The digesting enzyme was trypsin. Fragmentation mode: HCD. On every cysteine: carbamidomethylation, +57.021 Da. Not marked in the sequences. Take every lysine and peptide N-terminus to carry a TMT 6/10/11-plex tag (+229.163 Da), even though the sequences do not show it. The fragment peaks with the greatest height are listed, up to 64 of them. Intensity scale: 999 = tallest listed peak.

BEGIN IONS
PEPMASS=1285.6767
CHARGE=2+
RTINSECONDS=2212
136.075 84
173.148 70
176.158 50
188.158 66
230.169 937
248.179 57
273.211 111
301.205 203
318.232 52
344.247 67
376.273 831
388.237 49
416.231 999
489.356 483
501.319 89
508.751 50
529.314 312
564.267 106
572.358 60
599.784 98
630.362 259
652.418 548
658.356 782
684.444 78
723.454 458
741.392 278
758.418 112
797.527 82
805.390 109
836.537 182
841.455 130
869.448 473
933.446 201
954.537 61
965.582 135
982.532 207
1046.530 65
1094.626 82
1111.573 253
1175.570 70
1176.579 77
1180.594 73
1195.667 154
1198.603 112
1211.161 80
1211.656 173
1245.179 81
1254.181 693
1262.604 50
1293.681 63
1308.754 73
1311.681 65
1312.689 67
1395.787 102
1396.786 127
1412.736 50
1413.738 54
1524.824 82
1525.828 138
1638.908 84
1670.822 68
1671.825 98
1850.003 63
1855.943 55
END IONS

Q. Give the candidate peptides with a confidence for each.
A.
1. ADLEM(ox)QIESLTEELAYLK [0.99]

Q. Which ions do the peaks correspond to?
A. imm. Y 136.075 | whole tag 230.169 | a(1) 273.211 | b(1) 301.205 | y(1) 376.273 | a(2) 388.237 | b(2) 416.231 | y(2) 489.356 | a(3) 501.319 | b(3) 529.314 | a(4) 630.362 | y(3) 652.418 | b(4) 658.356 | y(4) 723.454 | b(5)-CH4SO 741.392 | b(5) 805.390 | y(5) 836.537 | b(6)-CH4SO 869.448 | b(6) 933.446 | y(6) 965.582 | b(7)-CH4SO 982.532 | b(7) 1046.530 | y(7) 1094.626 | b(8)-CH4SO 1111.573 | b(8) 1175.570 | b(8) iso1 1176.579 | y(8) 1195.667 | b(9)-CH4SO 1198.603 | b(9) 1262.604 | y(9) 1308.754 | b(10)-CH4SO 1311.681 | b(10)-CH4SO iso1 1312.689 | y(10) 1395.787 | y(10) iso1 1396.786 | b(11)-CH4SO 1412.736 | b(11)-CH4SO iso1 1413.738 | y(11) 1524.824 | y(11) iso1 1525.828 | b(13)-CH4SO 1670.822 | b(13)-CH4SO iso1 1671.825